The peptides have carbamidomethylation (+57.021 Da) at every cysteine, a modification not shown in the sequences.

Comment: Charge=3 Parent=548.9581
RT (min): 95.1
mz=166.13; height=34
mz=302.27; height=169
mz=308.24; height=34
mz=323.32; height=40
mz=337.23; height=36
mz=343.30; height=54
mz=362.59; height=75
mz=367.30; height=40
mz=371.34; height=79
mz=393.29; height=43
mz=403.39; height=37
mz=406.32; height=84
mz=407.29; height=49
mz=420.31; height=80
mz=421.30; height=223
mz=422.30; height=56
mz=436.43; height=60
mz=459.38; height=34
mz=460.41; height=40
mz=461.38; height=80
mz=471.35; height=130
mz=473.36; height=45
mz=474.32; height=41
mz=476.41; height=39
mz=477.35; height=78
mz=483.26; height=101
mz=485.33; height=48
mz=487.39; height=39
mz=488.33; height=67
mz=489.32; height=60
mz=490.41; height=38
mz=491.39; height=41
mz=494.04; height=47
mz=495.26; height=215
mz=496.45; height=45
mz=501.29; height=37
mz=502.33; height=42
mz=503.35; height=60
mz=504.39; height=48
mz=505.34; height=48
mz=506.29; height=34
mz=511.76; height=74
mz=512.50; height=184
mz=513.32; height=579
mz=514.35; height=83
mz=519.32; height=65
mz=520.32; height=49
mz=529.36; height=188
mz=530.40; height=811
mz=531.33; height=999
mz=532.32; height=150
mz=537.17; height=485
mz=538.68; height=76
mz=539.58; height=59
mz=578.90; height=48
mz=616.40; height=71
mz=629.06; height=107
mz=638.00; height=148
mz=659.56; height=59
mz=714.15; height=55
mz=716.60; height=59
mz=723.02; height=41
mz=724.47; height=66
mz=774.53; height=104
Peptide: ISAVPANAFDSTPNLK (high)
Modified residues: none
Elemental formula: C73H117N19O24
Calculated monoisotopic mass: 1643.8519 Da
Precursor mass error: +0.4 ppm
Matched intensity: 17%
Backbone bonds with an ion: 6 of 15
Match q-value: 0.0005
Source protein: Podocan (PODN, Q7Z5L7)
Precursor neutral mass: 1643.852 Da
Order not shown by the fragments: I1-V4, P5-A8, P13-K16
Fragment annotation:
b4: 371.34
y8²⁺: 461.38
y4: 471.35
b11²⁺: 537.17
y12-H2O²⁺: 629.06
y12²⁺: 638.00
y6: 659.56
b8: 724.47
y7: 774.53

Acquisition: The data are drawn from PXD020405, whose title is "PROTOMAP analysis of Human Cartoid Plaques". The sample is from Homo sapiens. Sample conditions: material: carotid atherosclerotic plaque tissue; clinical group: carotid atherosclerosis; method: SDS-PAGE in-gel tryptic digest, label-free LC-MS/MS; fraction: gel band 6. Digestion enzyme: trypsin. Fragmented using CID. Low-resolution MS/MS; allow 0.5 m/z on fragment masses.